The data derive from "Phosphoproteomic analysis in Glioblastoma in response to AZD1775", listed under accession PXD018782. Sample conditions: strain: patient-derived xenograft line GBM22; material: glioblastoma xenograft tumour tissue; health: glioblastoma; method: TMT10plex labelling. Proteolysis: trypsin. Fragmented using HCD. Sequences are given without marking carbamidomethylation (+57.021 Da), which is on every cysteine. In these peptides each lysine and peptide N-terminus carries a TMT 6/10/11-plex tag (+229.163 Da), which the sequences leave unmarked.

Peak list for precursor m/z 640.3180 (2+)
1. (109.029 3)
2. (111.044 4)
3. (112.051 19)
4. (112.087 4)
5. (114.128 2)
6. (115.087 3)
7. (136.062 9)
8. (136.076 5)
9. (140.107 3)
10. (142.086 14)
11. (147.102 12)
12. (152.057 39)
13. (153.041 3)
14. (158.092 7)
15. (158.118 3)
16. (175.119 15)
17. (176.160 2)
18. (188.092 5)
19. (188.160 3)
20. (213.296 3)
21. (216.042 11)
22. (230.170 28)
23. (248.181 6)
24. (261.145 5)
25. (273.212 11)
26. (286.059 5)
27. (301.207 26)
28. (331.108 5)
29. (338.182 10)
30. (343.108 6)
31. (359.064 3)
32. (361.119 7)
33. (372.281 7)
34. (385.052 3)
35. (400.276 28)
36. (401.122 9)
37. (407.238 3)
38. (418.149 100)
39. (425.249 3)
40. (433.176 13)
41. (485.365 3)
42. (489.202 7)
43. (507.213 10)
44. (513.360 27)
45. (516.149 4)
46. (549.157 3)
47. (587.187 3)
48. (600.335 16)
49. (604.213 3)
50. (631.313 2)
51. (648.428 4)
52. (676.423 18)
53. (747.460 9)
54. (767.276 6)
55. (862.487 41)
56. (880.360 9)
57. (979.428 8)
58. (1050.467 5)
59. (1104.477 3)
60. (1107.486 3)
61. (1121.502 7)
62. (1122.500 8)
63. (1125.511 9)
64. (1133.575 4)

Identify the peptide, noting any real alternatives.
AVLYADY[+79.9663]R [confident]

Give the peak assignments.
175.119: y1 | 418.149: y2 | 604.213: y4 | 767.276: y5 | 880.360: y6 | 979.428: y7 | 301.207: b1 | 400.276: b2 | 513.360: b3 | 676.423: b4 | 747.460: b5 | 862.487: b6 | 158.092: y1-17 | 401.122: y2-17 | 516.149: y3-17 | 587.187: y4-17 | 273.212: a1 | 372.281: a2 | 485.365: a3 | 648.428: a4 | 631.313: precursor-18^2 | 359.064: int DY[+79.9663] | 112.087: imm. R-17 | 136.076: imm. Y | 216.042: imm. Y(ph) | 230.170: whole tag

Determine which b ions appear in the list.
b1, b2, b3, b4, b5 and b6.